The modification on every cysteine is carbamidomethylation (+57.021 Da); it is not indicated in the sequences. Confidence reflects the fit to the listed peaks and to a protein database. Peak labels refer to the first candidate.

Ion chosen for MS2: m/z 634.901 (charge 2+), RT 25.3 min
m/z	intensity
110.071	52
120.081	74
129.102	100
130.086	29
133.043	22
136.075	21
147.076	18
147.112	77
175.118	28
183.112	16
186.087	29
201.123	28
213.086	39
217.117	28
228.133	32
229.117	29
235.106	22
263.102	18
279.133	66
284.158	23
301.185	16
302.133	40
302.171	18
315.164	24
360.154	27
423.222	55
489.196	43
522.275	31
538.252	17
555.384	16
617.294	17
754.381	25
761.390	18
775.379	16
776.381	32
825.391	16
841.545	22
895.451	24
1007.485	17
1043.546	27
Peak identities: 129.102 [y1-H2O], 147.112 [y1], 228.133 [b2], 130.086 [y1-NH3], 315.164 [b3], 841.545 [y8], 555.384 [y5]
Best hit: LNSLTGKPVIVK, probability 75%
Observed mass: 1267.787 Da

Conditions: The origin of the sample is Actinia fragacea. The sample: extract: SDT buffer protein extract, trypsin digest. Proteins were cut into peptides with trypsin. The instrument was Q Exactive HF.